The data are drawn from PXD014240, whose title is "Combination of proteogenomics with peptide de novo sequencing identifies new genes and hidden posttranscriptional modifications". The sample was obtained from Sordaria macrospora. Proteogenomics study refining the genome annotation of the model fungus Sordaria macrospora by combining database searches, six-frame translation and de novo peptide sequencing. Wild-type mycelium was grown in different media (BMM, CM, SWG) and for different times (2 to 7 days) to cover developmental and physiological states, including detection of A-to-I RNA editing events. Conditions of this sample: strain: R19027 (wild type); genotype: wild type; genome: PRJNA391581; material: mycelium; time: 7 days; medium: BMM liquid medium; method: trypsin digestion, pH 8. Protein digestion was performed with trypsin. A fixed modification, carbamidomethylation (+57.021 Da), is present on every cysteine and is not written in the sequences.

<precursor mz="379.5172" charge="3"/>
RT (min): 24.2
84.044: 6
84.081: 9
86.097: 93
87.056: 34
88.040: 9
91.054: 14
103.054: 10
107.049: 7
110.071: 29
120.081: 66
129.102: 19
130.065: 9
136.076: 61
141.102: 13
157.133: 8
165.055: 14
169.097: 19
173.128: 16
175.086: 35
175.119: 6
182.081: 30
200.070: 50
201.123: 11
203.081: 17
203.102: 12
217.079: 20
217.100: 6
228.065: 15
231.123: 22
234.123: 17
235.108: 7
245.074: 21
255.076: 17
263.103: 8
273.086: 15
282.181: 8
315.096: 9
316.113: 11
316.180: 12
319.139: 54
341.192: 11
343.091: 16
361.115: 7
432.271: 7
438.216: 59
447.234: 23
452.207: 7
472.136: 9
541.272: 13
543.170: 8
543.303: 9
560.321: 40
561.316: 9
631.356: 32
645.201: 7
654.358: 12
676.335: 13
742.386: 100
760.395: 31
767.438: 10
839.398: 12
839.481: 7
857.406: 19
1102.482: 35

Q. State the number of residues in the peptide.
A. It has 9 residues.

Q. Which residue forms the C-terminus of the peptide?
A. Y, that is, tyrosine.

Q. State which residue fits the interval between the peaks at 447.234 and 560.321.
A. With a residue mass of 113.084, leucine or isoleucine (L/I) matches the gap of 113.087.

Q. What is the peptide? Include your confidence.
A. NFDEAIKHY 99%

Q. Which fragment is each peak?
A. {"Imm-E-H2O": 84.044, "Imm-K-NH3": 84.081, "Imm-L/I": 86.097, "a1+": 87.056, "Imm-D": 88.040, "Imm-H": 110.071, "Imm-F": 120.081, "Imm-Y": 136.076, "y1+": 182.081, "a2+": 234.123, "internal FD-CO": 235.108, "internal DE": 245.074, "internal FD": 263.103, "internal DEA": 316.113, "y5++": 316.180, "y2+": 319.139, "y7++": 438.216, "y3+": 447.234, "y4+": 560.321, "y5+": 631.356, "y6-H2O+": 742.386, "y6+": 760.395, "y7-H2O+": 857.406}

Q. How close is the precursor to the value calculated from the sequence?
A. With a calculated m/z of 379.5172, the error comes to 0.0 ppm.

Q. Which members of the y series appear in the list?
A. y1, y2, y3, y4, y5, y6 and y7.